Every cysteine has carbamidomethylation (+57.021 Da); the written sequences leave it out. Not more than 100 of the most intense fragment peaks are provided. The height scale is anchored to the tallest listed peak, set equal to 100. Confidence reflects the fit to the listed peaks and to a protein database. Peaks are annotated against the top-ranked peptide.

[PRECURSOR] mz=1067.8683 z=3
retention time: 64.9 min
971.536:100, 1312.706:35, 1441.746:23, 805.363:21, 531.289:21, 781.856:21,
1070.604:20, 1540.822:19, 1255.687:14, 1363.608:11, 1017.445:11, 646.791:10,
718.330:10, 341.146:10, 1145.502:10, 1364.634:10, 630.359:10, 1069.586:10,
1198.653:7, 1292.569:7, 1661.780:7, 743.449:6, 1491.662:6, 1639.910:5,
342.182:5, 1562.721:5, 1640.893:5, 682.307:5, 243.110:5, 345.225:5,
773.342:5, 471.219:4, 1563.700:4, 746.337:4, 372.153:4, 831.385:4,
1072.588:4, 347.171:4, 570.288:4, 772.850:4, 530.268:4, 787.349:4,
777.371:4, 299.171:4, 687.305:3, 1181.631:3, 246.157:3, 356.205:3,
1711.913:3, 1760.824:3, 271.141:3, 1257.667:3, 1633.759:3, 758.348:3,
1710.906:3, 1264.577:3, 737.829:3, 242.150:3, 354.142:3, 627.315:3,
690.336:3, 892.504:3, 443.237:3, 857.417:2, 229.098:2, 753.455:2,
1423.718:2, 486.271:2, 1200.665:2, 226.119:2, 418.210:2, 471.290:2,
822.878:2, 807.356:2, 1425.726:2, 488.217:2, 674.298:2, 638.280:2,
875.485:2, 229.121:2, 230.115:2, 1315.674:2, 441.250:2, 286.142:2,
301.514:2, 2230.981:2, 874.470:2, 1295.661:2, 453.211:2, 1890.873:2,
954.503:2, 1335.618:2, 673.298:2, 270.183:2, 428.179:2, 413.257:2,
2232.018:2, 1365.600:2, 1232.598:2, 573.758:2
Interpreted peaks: y2 +AR 246.157 | y3 +V 345.225 | y5 +GE 531.289 | y6 +V 630.359 | y7 +L 743.449 | y9 +PM 971.536 | y9(2+) 486.271 | y10 +V 1070.604 | y11 +Q 1198.653 | y12 +G 1255.687 | y13 +G 1312.706 | y14 +E 1441.746 | y15 +V 1540.822 | y17 +AV 1710.906 | b3 +RAQ 356.205 | b4 +S 443.237 | b5 +S 530.268 | b7 +GM 718.330 | b8 +S 805.363 | b10 +PD 1017.445 | b11 +Q 1145.502 | b12 +F 1292.569 | b12(2+) 646.791 | b13 +A 1363.608 | b13(2+) 682.307 | b14 +Q 1491.662 | b14(2+) 746.337 | b15 +A 1562.721 | b15(2+) 781.856 | b16 +V 1661.780 | b16(2+) 831.385 | b17 +V 1760.824 | y4-17(2+) 229.121 | y9-17 954.503 | y11-17 1181.631 | b8-18 787.349 | b12-17(2+) 638.280 | b13-18(2+) 673.298 | b14-17(2+) 737.829 | b15-18(2+) 772.850 | b15-17(2+) 773.342 | b16-17(2+) 822.878 | a7 690.336 | a8 777.371 | a12 1264.577 | a13 1335.618 | internal PM 229.098 | internal GGQ 243.110 | internal AVV 270.183 | internal AQA 271.141 | internal VEG 286.142 | internal QAV 299.171 | internal PDQ 341.146 | internal QFA 347.171 | internal EGGQ 372.153 | internal FAQA 418.210 | internal SPDQ 428.179 | internal VPML 441.250 | internal PDQF 488.217 | internal PMLVGE 627.315 | y17 isotope 1711.913
First choice: RAQSSGMSPDQFAQAVVEGGQVPMLVGEVAR
Confidence: very strong
Not ruled out: none
Modifications: none; Elemental formula: C135H221N41O45S2; Calculated mass: 3200.5707 Da; Source protein: Trigger factor (tig, A0ABY6I559); Protein positions: 381-411; Measured neutral mass: 3200.583 Da; Residues whose order the peaks leave open: R1-Q3, G6-M7, P9-D10, P23-M24, G27-E28, A30-R31

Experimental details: Organism: Streptomyces peucetius subsp. caesius. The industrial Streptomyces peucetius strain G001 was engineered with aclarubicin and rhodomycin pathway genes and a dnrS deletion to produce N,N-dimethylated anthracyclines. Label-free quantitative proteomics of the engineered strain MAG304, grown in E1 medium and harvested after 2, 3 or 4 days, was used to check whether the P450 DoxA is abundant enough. Proteins were digested with trypsin. Instrument = Q Exactive HF; fragmentation = HCD.